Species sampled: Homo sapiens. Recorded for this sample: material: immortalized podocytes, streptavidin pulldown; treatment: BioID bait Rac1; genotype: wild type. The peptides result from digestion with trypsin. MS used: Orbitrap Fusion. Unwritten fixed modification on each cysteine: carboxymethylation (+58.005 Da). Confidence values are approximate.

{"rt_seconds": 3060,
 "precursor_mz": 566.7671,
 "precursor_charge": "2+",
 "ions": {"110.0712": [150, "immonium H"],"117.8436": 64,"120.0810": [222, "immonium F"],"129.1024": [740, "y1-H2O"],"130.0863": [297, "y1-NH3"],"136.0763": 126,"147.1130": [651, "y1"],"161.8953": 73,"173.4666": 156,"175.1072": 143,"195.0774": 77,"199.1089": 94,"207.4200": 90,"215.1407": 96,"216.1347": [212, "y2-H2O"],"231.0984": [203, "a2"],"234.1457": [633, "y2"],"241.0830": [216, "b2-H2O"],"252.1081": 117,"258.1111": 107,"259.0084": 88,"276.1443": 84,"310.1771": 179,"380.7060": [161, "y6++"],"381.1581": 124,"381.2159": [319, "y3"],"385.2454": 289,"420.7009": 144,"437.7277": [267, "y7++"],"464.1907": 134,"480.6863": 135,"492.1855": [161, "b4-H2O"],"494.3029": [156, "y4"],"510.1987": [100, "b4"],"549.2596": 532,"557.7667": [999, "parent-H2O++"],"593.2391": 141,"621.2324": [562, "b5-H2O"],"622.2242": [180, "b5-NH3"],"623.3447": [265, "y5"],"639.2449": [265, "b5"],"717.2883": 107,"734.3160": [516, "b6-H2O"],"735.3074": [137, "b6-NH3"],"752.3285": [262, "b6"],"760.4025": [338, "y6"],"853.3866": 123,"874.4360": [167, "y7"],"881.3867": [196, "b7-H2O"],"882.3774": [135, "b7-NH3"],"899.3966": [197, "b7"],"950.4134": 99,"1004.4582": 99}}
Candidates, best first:
1. EENHELFSK: secure
Mods: none | Elemental formula: C49H73N13O18 | Theoretical neutral mass: 1131.5197 Da | Cleavages seen: 7 of 8 | Source protein: Gamma-adducin (ADD3, Q9UEY8) | Position in protein: 609-617 | Precursor neutral mass: 1131.520 Da | Peptide ends: one end was not made by the enzyme | Residues the ladder does not order: none